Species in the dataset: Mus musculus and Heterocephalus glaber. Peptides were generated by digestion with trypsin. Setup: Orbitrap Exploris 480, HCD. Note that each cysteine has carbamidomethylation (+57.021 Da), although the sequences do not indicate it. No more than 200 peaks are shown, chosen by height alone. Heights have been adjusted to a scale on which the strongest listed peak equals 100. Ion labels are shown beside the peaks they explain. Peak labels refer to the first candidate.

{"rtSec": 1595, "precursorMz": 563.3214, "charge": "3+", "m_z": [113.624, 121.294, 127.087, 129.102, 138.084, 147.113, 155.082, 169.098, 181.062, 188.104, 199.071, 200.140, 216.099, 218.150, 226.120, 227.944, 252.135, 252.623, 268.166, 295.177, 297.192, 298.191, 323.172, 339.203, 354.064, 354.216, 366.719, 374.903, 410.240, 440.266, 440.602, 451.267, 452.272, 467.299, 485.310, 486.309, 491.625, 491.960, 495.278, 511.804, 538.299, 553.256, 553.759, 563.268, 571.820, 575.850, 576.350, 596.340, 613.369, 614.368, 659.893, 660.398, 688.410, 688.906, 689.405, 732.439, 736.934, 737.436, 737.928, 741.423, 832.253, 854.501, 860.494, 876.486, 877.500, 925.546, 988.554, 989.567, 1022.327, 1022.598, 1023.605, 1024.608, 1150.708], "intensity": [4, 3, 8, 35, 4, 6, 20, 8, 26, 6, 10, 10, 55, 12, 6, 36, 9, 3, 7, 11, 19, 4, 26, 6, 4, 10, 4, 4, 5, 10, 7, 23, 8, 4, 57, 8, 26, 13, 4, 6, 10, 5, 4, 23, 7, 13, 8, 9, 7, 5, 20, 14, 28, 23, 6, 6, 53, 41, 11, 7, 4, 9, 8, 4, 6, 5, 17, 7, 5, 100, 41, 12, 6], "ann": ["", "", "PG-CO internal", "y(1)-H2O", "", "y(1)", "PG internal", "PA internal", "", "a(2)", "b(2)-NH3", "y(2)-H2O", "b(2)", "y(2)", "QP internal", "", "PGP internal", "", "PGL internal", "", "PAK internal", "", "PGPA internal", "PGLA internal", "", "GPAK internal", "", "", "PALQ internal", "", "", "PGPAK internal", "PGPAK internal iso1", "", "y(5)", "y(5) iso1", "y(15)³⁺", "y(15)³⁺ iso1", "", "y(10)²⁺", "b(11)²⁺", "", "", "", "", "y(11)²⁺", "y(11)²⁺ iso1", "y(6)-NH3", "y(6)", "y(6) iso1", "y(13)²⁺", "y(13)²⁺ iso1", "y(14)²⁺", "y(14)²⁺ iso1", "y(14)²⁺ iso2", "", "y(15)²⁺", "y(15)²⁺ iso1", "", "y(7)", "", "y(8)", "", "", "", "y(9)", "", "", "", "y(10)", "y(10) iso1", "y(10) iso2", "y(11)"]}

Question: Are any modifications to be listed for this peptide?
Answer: Nope.

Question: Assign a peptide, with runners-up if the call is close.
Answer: SQPGPAKPALQQPGLAK
Assignment confidence: 99%